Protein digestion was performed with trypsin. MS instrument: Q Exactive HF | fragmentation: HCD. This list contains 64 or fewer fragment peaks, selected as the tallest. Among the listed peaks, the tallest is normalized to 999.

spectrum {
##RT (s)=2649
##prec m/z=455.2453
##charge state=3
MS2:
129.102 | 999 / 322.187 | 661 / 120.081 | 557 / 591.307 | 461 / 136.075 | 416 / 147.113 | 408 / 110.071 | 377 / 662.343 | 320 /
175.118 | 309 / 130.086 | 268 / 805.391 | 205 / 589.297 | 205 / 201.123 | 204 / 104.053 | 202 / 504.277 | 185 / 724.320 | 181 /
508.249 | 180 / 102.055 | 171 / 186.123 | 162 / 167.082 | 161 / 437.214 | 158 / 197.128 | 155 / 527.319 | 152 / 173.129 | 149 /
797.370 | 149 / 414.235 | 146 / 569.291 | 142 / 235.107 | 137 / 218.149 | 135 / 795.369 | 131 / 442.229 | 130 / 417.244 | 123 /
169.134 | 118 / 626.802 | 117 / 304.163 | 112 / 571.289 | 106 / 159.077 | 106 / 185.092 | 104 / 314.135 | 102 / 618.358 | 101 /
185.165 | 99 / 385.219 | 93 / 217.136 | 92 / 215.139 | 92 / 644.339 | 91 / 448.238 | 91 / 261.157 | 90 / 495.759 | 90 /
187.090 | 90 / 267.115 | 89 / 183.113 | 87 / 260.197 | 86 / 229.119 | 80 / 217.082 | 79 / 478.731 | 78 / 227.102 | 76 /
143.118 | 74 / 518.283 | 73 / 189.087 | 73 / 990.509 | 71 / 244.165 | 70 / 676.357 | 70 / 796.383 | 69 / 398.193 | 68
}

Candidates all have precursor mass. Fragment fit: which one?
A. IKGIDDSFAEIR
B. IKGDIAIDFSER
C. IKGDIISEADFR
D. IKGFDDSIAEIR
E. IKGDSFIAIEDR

Answer: C

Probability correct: 0.99
Assigned peaks: {"y1": 175.12, "y2": 322.19, "y3": 437.21, "y4": 508.25, "y6": 724.32, "b4": 414.24, "b5": 527.32, "Imm-E": 102.06, "Imm-F": 120.08}